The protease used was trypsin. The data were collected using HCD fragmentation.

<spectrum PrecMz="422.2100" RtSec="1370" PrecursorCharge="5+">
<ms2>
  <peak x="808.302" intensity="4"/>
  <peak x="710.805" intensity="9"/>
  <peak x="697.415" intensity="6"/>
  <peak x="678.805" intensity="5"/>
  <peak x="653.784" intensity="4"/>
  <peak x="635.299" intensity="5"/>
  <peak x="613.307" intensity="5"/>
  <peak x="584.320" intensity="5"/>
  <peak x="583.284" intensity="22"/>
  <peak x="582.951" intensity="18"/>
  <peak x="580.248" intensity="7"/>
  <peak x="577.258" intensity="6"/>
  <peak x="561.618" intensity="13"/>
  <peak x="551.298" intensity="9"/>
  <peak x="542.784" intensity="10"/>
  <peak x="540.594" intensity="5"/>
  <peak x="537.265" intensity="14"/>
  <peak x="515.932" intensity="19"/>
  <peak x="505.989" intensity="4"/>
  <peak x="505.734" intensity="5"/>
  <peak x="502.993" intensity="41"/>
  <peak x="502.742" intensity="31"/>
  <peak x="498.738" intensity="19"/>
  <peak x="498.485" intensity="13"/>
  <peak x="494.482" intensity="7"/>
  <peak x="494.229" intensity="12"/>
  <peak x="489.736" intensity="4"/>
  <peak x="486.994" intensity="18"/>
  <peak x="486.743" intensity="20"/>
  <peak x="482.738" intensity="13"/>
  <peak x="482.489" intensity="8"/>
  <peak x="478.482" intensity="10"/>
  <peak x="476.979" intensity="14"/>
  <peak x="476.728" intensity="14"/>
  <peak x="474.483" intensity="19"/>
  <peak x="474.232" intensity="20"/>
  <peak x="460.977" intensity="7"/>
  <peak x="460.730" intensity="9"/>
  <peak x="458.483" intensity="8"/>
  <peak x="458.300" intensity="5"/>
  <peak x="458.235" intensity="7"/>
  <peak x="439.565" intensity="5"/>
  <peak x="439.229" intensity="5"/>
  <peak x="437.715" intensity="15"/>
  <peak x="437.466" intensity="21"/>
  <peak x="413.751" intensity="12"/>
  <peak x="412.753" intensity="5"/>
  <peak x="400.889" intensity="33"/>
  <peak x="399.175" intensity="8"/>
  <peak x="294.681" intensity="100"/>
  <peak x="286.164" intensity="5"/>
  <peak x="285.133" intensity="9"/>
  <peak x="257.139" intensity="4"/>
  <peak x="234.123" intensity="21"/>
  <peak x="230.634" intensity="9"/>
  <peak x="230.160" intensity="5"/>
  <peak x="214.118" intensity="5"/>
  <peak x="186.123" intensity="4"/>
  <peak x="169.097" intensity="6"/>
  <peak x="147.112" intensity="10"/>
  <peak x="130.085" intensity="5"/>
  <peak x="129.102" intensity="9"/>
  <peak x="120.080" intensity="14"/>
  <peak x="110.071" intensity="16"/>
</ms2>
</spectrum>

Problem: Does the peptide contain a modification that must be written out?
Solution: Yes, this peptide has oxidation on M5.

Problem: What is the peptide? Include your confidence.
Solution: VNFHM(+15.99)FDVGGQRDERRK
Conf.: very high

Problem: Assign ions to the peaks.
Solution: 110.071 (immonium H) | 120.080 (immonium F) | 129.102 (y1-H2O) | 130.085 (y1-NH3) | 147.112 (y1) | 186.123 (a2) | 214.118 (b2) | 230.160 (y3 2+) | 286.164 (y4-NH3 2+) | 294.681 (y4 2+) | 399.175 (int. NFH) | 400.889 (y10 3+) | 439.229 (y11 3+) | 439.565 (y11 3+ 13C) | 537.265 (y13 3+) | 542.784 (y9-NH3 2+) | 551.298 (y9 2+) | 582.951 (y14 3+) | 583.284 (y14 3+ 13C)

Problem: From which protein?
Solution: Guanine nucleotide-binding protein G(s) subunit alpha isoforms short (GNAS, P63092), residues 217 to 233 (shared; other genes: 1).

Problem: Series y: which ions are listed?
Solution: y1, y3, y4, y9, y10, y11, y13 and y14.

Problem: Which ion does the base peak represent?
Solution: m/z 294.681 is identified as y4 2+, representing the last 4 residues (ERRK), charge 2+.

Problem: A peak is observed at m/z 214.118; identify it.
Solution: The m/z 214.118 peak is b2, meaning the first 2 residues (VN), charge 1+.